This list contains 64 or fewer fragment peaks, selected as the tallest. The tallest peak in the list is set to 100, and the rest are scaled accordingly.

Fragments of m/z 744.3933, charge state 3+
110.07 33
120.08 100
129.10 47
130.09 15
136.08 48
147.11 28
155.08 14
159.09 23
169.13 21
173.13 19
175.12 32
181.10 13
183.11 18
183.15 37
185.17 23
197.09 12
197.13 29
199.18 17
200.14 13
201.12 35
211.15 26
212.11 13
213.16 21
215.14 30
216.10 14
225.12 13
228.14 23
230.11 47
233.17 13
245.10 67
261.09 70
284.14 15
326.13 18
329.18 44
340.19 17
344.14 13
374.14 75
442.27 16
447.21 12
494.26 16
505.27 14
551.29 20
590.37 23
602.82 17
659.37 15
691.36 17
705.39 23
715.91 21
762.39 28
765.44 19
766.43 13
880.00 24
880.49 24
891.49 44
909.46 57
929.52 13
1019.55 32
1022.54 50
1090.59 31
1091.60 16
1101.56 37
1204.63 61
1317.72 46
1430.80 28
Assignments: 147.11 y1 +K, 590.37 y5, 705.39 y6 +D, 891.49 y8 +SV, 1019.55 y9 +Q, 1090.59 y10 +A, 1204.63 y11 +N, 602.82 y11(2+), 1317.72 y12 +L, 659.37 y12(2+), 1430.80 y13 +L, 715.91 y13(2+), 765.44 y14(2+) +V, 880.00 y16(2+) +TQ, 929.52 y17(2+) +V, 245.10 b2 +(+42.01)-AM, 374.14 b3 +E, 129.10 y1-18, 130.09 y1-17, 329.18 int VTQ, 442.27 int TQVL
Top candidate: (+42.01)-AMEVTQVLLNAQSVDSTVRK
Posterior probability: 0.99
Chemical formula: C94H163N27O33S
Mass error: -2.1 ppm
Intensity explained: 38%
Backbone bonds with an ion: 13 of 19

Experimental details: Peptides were generated by digestion with trypsin. Fragmentation mode: HCD.